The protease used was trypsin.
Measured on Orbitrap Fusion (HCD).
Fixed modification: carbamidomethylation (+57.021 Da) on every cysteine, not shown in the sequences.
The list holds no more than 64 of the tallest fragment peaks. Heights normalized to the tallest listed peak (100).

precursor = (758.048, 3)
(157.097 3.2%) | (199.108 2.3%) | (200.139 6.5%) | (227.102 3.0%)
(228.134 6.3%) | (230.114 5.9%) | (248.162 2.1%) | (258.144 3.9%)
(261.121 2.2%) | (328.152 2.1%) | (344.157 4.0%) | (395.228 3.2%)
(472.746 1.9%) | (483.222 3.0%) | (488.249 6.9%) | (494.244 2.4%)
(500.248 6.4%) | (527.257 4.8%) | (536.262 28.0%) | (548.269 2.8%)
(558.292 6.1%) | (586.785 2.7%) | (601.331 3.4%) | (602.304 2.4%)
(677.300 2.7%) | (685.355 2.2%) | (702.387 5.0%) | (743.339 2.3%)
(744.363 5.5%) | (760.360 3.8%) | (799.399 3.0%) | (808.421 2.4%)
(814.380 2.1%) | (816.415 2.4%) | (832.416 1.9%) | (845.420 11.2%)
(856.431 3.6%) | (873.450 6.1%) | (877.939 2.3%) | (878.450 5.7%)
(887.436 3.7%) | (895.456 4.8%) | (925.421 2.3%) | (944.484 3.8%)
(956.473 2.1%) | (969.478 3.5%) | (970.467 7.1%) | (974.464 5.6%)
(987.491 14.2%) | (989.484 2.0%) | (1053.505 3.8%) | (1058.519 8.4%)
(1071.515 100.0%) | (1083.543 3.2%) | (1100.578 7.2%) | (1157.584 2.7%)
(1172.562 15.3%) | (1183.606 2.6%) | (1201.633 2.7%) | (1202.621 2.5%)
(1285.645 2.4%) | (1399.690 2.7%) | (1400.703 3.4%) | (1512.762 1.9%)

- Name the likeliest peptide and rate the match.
  GVTQNPYLNLTPETWYFTK (prob. 0.99)

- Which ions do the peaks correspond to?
  b2 157.10
internal TP 199.11
internal LN-CO 200.14
internal PE 227.10
internal LN 228.13
internal TQ 230.11
y2 248.16
b3 258.14
internal PY 261.12
internal TPE 328.15
internal TQN 344.16
y3 395.23
b5-NH3 483.22
internal NPYL 488.25
b5 500.25
y8-H2O^2 527.26
y8^2 536.26
y4 558.29
y9^2 586.79
internal PYLNL 601.33
internal PYLNLT 702.39
b7-NH3 743.34
y5 744.36
b7 760.36
y6 845.42
b8 873.45
y14-H2O^2 877.94
b9-H2O 969.48
b9-NH3 970.47
y7 974.46
b9 987.49
y8-H2O 1053.51
y17^2 1058.52
y8 1071.52
b10-NH3 1083.54
b10 1100.58
y9 1172.56
b11-H2O 1183.61
b11 1201.63
y10 1285.65
y11 1399.69
y11 isotope 1400.70
y12 1512.76

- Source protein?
  Periplasmic oligopeptide-binding protein (oppA, A0A0D8FXN5), residues 608 to 626.

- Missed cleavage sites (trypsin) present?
  No site was missed.

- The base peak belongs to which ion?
  Peak m/z 1071.515 -> y8: the last 8 residues (PETWYFTK), charge 1+.